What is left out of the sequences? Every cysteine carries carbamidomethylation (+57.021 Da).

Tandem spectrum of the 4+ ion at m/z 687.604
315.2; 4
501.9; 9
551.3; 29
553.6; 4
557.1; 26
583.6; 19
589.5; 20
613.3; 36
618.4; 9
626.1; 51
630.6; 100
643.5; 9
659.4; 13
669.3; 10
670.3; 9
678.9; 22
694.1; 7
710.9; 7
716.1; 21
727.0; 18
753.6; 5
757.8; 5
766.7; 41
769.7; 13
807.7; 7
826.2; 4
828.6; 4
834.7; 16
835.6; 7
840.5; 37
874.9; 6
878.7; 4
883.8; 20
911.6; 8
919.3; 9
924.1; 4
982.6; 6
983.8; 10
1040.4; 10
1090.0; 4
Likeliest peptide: NDPDKVLEAPHTTVIDRLDEATAAR 0.99
Elemental formula: C116H191N35O42
Calculated mass: 2746.3886 Da
Source protein: Probable glycine dehydrogenase (decarboxylating) subunit 2 (gcvPB, A6QH79)
Observed mass: 2746.387 Da
Order taken from the database: P3-D4, T13-D16, R17-D19, E20-R25
Assignments: 618.4 is y6 | 501.9 is y9²⁺ | 716.1 is y13²⁺ | 766.7 is y14²⁺ | 557.1 is y15³⁺ | 883.8 is y16²⁺ | 589.5 is y16³⁺ | 919.3 is y17²⁺ | 613.3 is y17³⁺ | 983.8 is y18²⁺ | 1040.4 is y19²⁺ | 1090.0 is y20²⁺ | 727.0 is y20³⁺ | 769.7 is y21³⁺ | 840.5 is y23³⁺ | 878.7 is y24³⁺ | 669.3 is b6 | 911.6 is b8 | 982.6 is b9 | 659.4 is b12²⁺ | 710.9 is b19³⁺ | 826.2 is y15-H2O²⁺

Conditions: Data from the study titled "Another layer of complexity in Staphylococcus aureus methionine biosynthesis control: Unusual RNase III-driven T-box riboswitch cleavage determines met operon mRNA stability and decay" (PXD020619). Taxonomy: Staphylococcus aureus subsp. aureus str. Newman. Protease for the digest: trypsin. Fragments were measured at unit resolution, so match them within 0.5 m/z.